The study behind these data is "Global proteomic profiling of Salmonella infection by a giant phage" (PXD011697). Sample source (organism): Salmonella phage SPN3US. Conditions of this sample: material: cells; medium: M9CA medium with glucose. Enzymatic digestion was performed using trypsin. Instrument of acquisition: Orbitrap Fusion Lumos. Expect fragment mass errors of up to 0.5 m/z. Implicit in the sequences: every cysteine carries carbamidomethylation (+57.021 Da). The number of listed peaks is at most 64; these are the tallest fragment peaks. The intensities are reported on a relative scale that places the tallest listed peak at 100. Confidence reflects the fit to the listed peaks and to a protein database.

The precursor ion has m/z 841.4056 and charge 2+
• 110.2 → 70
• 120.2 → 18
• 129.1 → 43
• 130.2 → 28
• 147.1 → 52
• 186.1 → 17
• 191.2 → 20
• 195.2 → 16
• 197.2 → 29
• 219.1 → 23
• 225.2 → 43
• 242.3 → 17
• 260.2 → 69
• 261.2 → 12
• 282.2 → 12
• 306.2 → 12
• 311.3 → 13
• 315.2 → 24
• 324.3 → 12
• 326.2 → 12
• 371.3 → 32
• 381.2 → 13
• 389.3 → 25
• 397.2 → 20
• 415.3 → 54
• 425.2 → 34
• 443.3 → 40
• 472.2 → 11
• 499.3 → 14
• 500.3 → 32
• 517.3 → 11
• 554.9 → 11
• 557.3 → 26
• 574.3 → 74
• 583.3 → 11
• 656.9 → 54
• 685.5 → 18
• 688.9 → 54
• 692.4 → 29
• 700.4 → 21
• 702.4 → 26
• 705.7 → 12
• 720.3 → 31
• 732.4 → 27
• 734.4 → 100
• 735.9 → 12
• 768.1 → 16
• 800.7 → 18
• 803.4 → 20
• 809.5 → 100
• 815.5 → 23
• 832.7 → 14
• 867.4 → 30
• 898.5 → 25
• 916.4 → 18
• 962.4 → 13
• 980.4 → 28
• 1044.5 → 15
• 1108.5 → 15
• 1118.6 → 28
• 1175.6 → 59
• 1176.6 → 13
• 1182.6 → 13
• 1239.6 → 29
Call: FASHGGYM[Oxidation]LQGQELK
Confidence: 99%
Could also be: n/a
Modified residues: oxidation on M8; Elemental formula: C74H112N20O23S; Calculated mass: 1680.7930 Da; Precursor error: +2.2 ppm; Matched intensity: 57%; Order not fixed by the main ion series: none
Matched peaks: 147.1 y1, 260.2 y2, 389.3 y3, 517.3 y4, 574.3 y5, 702.4 y6, 815.5 y7, 1182.6 y10, 1239.6 y11, 688.9 y12++, 732.4 y13++, 768.1 y14++, 219.1 b2, 306.2 b3, 443.3 b4, 500.3 b5, 557.3 b6, 720.3 b7, 867.4 b8, 980.4 b9, 1108.5 b10, 129.1 y1-H2O, 242.3 y2-H2O, 371.3 y3-H2O, 499.3 y4-H2O, 685.5 y6-NH3, 425.2 b4-H2O, 191.2 a2, 415.3 a4, 472.2 a5, 692.4 a7, 962.4 y8 or b9-H2O, 832.7 precursor-H2O++, 110.2 imm(H)